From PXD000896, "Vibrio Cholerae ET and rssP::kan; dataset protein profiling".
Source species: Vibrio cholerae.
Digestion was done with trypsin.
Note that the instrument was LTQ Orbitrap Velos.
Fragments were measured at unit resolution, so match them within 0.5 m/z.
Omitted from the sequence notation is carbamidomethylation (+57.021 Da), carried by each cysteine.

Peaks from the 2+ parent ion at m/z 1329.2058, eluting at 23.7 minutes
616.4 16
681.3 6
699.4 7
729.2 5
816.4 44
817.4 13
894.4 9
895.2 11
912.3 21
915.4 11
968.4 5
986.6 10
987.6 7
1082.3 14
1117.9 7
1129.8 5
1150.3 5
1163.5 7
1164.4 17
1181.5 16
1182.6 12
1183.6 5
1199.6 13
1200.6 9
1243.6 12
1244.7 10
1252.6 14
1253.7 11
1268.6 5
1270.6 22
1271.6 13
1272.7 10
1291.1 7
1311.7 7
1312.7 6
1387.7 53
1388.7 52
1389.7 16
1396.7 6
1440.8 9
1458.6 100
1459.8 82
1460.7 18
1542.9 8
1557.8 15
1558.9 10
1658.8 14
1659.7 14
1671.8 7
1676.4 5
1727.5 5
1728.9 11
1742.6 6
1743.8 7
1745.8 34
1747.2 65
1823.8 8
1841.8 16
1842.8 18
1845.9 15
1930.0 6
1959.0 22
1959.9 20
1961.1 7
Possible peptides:
1) NVTVADVNVSTVAGSQEAVSILDGALK - very strong
Mods: none; Molecular formula: C113H193N31O42; Monoisotopic mass: 2656.3919 Da; Cleavages seen: 11 of 26; Protein: Flagellin B (flaB, P0C6C4)
Ion assignments: y6 616.4; y8 +SI 816.4; y9 +V 915.4; y10 +A 986.6; y12 +QE 1243.6; y14 +GS 1387.7; y15 +A 1458.6; y16 +V 1557.8; y17 +T 1658.8; y18 +S 1745.8; y20 +NV 1959.0; b7 699.4; b9 +NV 912.3; b12 +STV 1199.6; b13 +A 1270.6; b17 1671.8; b18 +A 1742.6; b19 +V 1841.8; y10-H2O 968.4; y18-NH3 1728.9; b7-H2O 681.3; b9-H2O 894.4; b11-H2O 1082.3; b12-H2O 1181.5; b13-H2O 1252.6; b15-H2O 1396.7; b19-H2O 1823.8; y8+i 817.4; y10+i 987.6; b12+i 1200.6; y12+i 1244.7; b13-H2O+i 1253.7; b13+i 1271.6; y14+i 1388.7; y15+i 1459.8; y16+i 1558.9; y17+i 1659.7; b18+i 1743.8; b19+i 1842.8; y20+i 1959.9